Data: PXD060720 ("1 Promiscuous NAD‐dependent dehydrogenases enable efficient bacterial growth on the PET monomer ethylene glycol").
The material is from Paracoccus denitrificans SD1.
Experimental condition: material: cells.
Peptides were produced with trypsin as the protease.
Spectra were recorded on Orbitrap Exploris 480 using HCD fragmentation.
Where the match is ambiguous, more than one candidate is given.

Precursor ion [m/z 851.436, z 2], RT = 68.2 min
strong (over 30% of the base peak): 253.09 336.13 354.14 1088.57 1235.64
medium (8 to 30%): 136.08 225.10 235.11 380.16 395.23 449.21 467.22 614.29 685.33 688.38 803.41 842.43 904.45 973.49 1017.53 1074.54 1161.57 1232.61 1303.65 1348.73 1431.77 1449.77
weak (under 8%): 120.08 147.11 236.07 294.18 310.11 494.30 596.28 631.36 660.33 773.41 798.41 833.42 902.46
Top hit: DHTLFALTDGHVTFK
Confidence: 99%
Other possibilities: none close
Mods: none; Explained intensity: 82%; Bonds covered: 13 of 14; Protein: Large ribosomal subunit protein bL27 (rpmA, A1B9H4); Location: 56-70; Neutral mass: 1700.857 Da; Stretches of unproven order: D1-H2
Explained peaks:
b2	253.09
b3	354.14
y11	1235.64
y10	1088.57
b3-H2O	336.13
y12	1348.73
y13	1449.77
y8	904.45
b4-H2O	449.21
b4	467.22
y9	1017.53
y6	688.38
parent-H2O++	842.43
y3	395.23
b6	685.33
b5	614.29
a2	225.10
y7	803.41
y13-H2O	1431.77
y2	294.18
y4	494.30
immonium F	120.08
y1	147.11
b5-H2O	596.28
internal DGH	310.11
b7	798.41
y5	631.36